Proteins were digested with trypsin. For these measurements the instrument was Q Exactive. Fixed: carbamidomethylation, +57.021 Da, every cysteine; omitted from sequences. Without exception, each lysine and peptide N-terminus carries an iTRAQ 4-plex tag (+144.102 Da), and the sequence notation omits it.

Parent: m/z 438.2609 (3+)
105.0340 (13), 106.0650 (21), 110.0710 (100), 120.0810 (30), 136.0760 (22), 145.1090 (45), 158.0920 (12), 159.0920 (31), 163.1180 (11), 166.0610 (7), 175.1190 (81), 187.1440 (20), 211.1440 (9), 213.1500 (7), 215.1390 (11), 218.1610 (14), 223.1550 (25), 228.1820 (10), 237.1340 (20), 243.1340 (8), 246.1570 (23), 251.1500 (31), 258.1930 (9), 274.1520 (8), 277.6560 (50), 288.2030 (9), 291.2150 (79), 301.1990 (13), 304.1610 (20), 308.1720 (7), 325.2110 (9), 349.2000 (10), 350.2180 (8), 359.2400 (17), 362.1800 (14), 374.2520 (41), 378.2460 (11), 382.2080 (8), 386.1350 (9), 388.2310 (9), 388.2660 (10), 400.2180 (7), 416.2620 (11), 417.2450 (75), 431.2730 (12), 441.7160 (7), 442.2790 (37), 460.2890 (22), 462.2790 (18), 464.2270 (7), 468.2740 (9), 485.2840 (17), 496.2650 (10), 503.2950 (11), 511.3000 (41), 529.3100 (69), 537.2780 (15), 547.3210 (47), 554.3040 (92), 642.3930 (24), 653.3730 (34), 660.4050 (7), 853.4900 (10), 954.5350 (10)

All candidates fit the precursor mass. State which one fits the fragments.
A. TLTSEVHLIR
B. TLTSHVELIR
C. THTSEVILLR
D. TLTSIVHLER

TLTSIVHLER, labeled D. b and y ions with a match: 8 for A, 8 for B, 3 for C and 13 for D.

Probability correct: 99%
Annotation:
* 175.1190 = y1+
* 304.1610 = y2+
* 417.2450 = y3+
* 554.3040 = y4+
* 277.6560 = y4++
* 653.3730 = y5+
* 853.4900 = y7+
* 954.5350 = y8+
* 246.1570 = b1+
* 359.2400 = b2+
* 460.2890 = b3+
* 547.3210 = b4+
* 660.4050 = b5+
* 158.0920 = y1-NH3+
* 400.2180 = y3-NH3+
* 537.2780 = y4-NH3+
* 442.2790 = b3-H2O+
* 529.3100 = b4-H2O+
* 642.3930 = b5-H2O+
* 218.1610 = a1+
* 187.1440 = int(LT-CO)
* 215.1390 = int(LT)
* 223.1550 = int(HL-CO)
* 237.1340 = int(VH)
* 243.1340 = int(LE)
* 251.1500 = int(HL)
* 350.2180 = int(IVH)
* 110.0710 = imm(H)
* 145.1090 = tag ion